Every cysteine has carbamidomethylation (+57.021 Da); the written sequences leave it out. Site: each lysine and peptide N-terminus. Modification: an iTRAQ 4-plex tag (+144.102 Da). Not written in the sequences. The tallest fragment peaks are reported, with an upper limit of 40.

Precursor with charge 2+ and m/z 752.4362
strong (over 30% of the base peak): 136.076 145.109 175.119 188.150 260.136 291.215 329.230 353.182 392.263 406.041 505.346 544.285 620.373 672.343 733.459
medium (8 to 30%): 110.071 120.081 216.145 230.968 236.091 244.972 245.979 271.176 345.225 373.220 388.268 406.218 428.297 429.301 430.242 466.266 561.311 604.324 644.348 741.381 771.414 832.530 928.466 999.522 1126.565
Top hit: DLGNQVLDLTK (confidence 99%)
Mass error: +2.0 ppm
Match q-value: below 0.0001
Source protein: Glutamine rich 2 (Qrich2, A0A140LIY9)
Species: Mus musculus
Observed mass: 1502.858 Da
Residues the ladder does not order: none
Fragment annotation: 145.11 (cleaved tag), 260.14 (b1), 291.22 (y1), 345.23 (a2), 373.22 (b2), 392.26 (y2), 430.24 (b3), 505.35 (y3), 544.29 (b4), 620.37 (y4), 644.35 (a5), 672.34 (b5), 733.46 (y5), 771.41 (b6), 832.53 (y6), 999.52 (b8)

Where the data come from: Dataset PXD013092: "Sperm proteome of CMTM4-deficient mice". In terms of species, the sample is from Mus musculus. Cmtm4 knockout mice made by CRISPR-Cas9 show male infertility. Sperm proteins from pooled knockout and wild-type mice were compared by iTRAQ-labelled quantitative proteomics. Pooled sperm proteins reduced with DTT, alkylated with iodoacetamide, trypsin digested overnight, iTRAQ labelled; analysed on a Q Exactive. Experimental condition: material: sperm; itraq mix: Cmtm4 knockout and wild type. enzyme=trypsin. The data come from Q Exactive.